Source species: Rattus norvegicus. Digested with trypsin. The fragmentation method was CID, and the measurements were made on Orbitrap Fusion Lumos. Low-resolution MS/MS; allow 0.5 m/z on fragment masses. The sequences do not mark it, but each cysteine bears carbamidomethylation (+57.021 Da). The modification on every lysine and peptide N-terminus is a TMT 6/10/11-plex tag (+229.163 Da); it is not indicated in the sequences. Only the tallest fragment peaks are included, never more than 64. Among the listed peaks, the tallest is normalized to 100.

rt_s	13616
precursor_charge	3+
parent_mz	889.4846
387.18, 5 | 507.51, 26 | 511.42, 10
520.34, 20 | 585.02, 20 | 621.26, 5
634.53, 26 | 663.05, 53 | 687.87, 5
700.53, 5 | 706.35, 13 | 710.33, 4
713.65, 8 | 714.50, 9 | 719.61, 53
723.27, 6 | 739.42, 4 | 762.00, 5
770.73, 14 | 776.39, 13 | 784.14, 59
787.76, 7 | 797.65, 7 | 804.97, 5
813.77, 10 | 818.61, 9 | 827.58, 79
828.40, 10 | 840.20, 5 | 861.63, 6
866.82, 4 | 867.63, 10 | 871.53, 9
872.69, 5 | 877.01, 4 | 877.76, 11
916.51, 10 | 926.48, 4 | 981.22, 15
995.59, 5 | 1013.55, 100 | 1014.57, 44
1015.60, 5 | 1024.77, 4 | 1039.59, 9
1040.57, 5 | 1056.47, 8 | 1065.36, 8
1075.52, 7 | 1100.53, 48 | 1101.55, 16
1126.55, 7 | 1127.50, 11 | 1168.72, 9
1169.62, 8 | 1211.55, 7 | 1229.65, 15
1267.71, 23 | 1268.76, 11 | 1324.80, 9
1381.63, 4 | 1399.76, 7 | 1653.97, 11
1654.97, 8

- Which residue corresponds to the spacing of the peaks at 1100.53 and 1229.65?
  Gap of 129.12 observed, consistent with residue mass 129.04 for glutamate (E).

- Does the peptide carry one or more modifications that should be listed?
  No, none.

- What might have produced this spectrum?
  IGPLQSTLEVGLESPPLSVSEER
Certainty: 99%

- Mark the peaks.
  y4 = 520.34, y6 = 706.35, y8 = 916.51, y9 = 1013.55, y9²⁺ = 507.51, y10 = 1100.53, y11 = 1229.65, y13 = 1399.76, y13²⁺ = 700.53, b7 = 926.48, b8 = 1039.59, b9 = 1168.72, b9²⁺ = 585.02, b10 = 1267.71, b10²⁺ = 634.53, b11 = 1324.80, b11²⁺ = 663.05, b12²⁺ = 719.61, b13²⁺ = 784.14, b14 = 1653.97, b14²⁺ = 827.58, b17²⁺ = 981.22, b18²⁺ = 1024.77, y9-H2O = 995.59, y11-H2O = 1211.55, y13-H2O = 1381.63, b14-H2O²⁺ = 818.61, b19-H2O²⁺ = 1065.36, y9 iso1 = 1014.57, b8 iso1 = 1040.57, y10 iso1 = 1101.55, b9 iso1 = 1169.62, b10 iso1 = 1268.76, b14 iso1 = 1654.97

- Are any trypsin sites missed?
  No.

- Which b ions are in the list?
  b7, b8, b9, b10, b11, b12, b13, b14, b17 and b18.